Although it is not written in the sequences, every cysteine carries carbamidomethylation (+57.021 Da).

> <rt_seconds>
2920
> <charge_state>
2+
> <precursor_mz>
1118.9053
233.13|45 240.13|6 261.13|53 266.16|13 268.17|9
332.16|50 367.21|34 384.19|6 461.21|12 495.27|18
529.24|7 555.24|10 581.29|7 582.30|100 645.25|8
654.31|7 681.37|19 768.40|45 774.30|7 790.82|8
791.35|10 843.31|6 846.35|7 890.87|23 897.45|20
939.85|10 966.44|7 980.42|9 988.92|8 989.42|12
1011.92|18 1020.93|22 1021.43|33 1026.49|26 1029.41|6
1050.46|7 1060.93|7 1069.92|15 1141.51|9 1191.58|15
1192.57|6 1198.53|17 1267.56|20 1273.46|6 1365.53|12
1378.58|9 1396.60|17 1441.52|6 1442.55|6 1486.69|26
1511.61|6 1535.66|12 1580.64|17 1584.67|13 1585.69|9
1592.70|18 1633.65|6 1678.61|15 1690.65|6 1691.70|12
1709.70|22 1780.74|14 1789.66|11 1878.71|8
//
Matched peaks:
233.13 → a2
261.13 → b2
266.16 → y2
268.17 → b3-CH4SO
332.16 → b3
367.21 → y3
461.21 → b4
495.27 → y4
582.30 → y5
645.25 → b6-H3PO4
681.37 → y6
768.40 → y7
774.30 → b7-H3PO4
897.45 → y8
939.85 → y17-H3PO4^2+
1026.49 → y9
1069.92 → p-H3PO4^2+
1141.51 → y10
1198.53 → y11
1267.56 → y12-H3PO4
1365.53 → y12
1396.60 → y13-H3PO4
1511.61 → y14-H3PO4
1678.61 → y15-H3PO4
1878.71 → y17-H3PO4
First choice: M[Oxidation]LAES[Phospho]DES[Phospho]GDEESVSQTDK[Label:2H(4)] (confidence 0.99)
Precursor error: +0.3 ppm
Cleavages seen: 14 of 18
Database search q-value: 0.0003
Source protein: Oxysterol-binding protein 1 (OSBP, P22059)
Protein positions: 186-204

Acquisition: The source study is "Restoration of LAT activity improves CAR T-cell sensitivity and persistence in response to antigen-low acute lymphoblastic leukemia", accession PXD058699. Taxonomy: Homo sapiens. Sample details: strain: Jurkat (CD22BBz CAR clone) co-incubated with NALM6; material: cells; time: 15 min co-incubation; extract: phosphopeptides (TiO2 and Fe-NTA enrichment); fraction: high pH fraction 5. Proteins were subjected to digestion with trypsin. Instrument: Q Exactive HF-X; fragmentation: HCD.